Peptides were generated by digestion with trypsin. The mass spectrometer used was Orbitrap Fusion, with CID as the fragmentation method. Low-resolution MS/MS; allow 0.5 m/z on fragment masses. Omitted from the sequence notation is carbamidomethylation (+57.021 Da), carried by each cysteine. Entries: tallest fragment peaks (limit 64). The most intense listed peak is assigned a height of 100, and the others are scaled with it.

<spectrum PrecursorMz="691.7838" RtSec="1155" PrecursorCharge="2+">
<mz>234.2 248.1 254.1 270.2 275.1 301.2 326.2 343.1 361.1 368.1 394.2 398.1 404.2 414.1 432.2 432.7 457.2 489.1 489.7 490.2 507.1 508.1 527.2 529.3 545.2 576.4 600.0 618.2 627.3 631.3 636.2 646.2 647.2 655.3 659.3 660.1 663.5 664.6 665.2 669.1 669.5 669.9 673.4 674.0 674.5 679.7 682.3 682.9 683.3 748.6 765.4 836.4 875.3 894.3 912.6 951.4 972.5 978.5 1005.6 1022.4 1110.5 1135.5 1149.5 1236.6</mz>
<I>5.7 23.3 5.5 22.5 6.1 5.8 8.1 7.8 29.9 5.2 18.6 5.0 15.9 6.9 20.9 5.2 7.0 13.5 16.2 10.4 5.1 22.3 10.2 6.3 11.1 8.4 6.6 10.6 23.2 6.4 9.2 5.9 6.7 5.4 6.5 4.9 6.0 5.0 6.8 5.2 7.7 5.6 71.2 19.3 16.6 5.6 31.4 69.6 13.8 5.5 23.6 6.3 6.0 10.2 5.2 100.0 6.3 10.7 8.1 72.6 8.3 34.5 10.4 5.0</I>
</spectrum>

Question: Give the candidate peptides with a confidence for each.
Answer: SCLAGEEQNCSK (99%)

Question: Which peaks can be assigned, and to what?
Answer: 234.2 -> y2; 394.2 -> y3; 508.1 -> y4; 636.2 -> y5; 765.4 -> y6; 894.3 -> y7; 951.4 -> y8; 1022.4 -> y9; 1135.5 -> y10; 248.1 -> b2; 361.1 -> b3; 432.2 -> b4; 489.1 -> b5; 875.3 -> b8; 1149.5 -> b10; 343.1 -> b3-H2O; 414.1 -> b4-H2O; 972.5 -> b9-NH3; 404.2 -> a4; 682.9 -> precursor-H2O^2

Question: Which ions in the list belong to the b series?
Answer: b2, b3, b4, b5, b8 and b10.

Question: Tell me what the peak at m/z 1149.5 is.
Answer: At m/z 1149.5 the ion is b10, which denotes the first 10 residues (SCLAGEEQNC), charge 1+.

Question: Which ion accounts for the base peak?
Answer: The signal at m/z 951.4 is annotated y8: the last 8 residues (GEEQNCSK), charge 1+.

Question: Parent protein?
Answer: Enoyl reductase (ER) domain-containing protein (AB1Y20_017324, A0AB34JMV3), residues 121 to 132.